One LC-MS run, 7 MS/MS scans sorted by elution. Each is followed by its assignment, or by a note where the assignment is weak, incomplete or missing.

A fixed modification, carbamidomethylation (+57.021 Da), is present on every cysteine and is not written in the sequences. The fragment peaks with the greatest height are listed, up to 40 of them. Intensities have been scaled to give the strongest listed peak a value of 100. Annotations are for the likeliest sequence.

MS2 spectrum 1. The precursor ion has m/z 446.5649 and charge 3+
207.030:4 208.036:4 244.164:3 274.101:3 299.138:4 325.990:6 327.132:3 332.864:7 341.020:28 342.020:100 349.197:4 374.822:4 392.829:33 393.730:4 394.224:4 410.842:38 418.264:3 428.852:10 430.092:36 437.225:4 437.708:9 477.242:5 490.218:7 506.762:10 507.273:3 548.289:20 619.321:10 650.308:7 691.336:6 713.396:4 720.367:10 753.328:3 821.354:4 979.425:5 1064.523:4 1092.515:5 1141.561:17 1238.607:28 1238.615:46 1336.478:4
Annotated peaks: {"y4": 418.264, "y9++": 506.762, "y10 +E": 1141.561, "y11 +P": 1238.615}
Proposed sequence: VPEGERHDSAIK (more likely than not, 70%)

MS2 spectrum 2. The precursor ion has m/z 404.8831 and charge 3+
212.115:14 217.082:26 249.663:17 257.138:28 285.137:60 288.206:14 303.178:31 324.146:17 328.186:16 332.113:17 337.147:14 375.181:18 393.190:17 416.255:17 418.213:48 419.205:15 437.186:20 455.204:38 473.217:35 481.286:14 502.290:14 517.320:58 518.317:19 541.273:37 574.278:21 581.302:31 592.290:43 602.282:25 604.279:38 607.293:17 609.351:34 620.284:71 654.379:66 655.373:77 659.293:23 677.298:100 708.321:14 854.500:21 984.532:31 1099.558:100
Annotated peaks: none
Proposed sequence: not identified

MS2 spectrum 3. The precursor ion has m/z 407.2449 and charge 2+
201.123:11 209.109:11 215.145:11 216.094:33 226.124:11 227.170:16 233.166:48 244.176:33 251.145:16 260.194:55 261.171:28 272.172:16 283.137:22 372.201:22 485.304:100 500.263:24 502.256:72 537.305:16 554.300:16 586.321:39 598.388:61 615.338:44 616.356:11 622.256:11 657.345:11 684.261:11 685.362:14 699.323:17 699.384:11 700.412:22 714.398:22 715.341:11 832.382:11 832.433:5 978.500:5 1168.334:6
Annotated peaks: none
Proposed sequence: unassigned

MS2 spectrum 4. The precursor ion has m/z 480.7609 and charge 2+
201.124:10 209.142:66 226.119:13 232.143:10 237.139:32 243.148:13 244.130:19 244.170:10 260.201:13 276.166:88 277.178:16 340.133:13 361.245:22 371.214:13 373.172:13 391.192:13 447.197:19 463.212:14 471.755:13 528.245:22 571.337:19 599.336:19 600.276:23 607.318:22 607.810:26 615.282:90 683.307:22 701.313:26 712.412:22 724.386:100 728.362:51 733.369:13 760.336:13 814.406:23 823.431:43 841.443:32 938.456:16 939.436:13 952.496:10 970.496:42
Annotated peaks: {"y2 +IK": 260.201, "y3 +T": 361.245, "y6 +SFE": 724.386, "b5": 600.276, "b7 +TI": 814.406, "b6-H2O": 683.307, "a2": 209.142, "p-H2O++": 471.755}
Proposed sequence: HVSFETIK (about even, 60%)
Probably mixed in: LIDKEIISHDTR [z=3] - y2 276.166, y3 391.192, b5 599.336, y5 615.282, y6 728.362, y8 970.496

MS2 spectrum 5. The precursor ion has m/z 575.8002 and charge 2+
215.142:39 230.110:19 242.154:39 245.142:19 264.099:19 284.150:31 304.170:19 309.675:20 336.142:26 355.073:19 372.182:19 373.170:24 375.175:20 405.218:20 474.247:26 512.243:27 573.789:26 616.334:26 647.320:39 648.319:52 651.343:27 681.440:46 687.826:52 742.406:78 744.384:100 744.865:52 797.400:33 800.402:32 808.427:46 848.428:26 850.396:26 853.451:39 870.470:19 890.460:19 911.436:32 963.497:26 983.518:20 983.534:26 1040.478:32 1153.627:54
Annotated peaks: none
Proposed sequence: unidentified

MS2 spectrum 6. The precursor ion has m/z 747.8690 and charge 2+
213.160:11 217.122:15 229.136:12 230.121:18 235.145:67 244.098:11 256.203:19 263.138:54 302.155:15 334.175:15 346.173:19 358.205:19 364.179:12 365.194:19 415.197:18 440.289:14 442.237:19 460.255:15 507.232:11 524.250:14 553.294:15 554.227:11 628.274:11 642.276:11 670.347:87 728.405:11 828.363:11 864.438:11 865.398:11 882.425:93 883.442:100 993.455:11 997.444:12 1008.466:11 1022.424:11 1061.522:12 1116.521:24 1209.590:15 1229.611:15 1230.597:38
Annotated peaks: none
Proposed sequence: unassigned

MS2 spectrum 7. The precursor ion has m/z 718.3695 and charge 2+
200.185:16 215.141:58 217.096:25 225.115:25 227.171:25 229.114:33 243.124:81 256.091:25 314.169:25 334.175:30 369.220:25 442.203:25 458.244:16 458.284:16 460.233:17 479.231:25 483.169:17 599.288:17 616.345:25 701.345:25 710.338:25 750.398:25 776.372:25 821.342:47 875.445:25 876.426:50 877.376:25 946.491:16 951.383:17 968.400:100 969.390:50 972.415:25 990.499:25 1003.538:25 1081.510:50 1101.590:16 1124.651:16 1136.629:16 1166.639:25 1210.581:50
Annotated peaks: none
Proposed sequence: no reliable match

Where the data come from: Species of origin: Oncorhynchus mykiss. Rainbow trout were bath-exposed to Yersinia ruckeri biotype 1 (CSF007-82) or biotype 2 (A7959-11), or mock-exposed to sterile broth, and the posterior intestinal mucosa was sampled to profile proteome changes. Pools of three fish form three biological replicates per group; these runs are the information-dependent acquisition runs at 3 days post exposure. The sample: material: posterior intestinal mucosa; treatment: Yersinia ruckeri biotype 2 (A7959-11) bath exposure; time: 3 days post exposure; extract: FASP tryptic digest. Proteolytic enzyme: trypsin. Instrument: TripleTOF 5600.